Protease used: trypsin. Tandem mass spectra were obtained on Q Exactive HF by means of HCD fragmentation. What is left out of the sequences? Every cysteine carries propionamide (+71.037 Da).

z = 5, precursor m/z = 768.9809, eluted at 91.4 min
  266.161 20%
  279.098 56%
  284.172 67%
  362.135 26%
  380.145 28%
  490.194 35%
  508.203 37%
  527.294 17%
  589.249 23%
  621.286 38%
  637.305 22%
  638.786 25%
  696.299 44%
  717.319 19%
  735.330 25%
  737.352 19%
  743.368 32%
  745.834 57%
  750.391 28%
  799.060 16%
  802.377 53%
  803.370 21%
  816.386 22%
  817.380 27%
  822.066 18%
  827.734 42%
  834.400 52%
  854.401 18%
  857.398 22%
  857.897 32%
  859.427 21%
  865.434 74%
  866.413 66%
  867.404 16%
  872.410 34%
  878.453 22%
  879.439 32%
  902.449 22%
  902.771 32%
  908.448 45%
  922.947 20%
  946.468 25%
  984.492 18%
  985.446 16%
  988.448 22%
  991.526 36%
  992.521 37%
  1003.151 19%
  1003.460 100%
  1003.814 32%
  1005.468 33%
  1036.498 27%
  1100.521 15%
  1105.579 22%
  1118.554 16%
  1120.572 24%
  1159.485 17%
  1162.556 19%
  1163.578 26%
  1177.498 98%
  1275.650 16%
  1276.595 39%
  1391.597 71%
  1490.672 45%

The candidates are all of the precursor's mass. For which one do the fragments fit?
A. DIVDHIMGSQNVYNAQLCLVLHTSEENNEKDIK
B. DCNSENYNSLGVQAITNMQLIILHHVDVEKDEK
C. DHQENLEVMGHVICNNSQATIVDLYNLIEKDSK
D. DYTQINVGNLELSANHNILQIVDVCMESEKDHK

D

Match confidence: 0.99
Fragment annotation: 266.161 y2-H2O, 279.098 b2, 284.172 y2, 362.135 b3-H2O, 380.145 b3, 490.194 b4-H2O, 508.203 b4, 527.294 y4, 589.249 y9++, 621.286 b5, 638.786 y10++, 696.299 y11++, 717.319 b6-H2O, 735.330 b6, 743.368 y6, 745.834 y12++, 802.377 y13++, 816.386 b7-H2O, 817.380 b7-NH3, 827.734 y21+++, 834.400 b7, 854.401 y7-H2O, 857.398 y14-H2O++, 857.897 y14-NH3++, 865.434 y22+++, 866.413 y14++, 872.410 y7, 908.448 y23+++, 922.947 y15++, 985.446 y8-H2O, 988.448 b9-NH3, 1003.151 y26+++, 1003.460 y8, 1005.468 b9, 1036.498 y17++, 1118.554 b10, 1159.485 y9-H2O, 1177.498 y9, 1391.597 y11, 1490.672 y12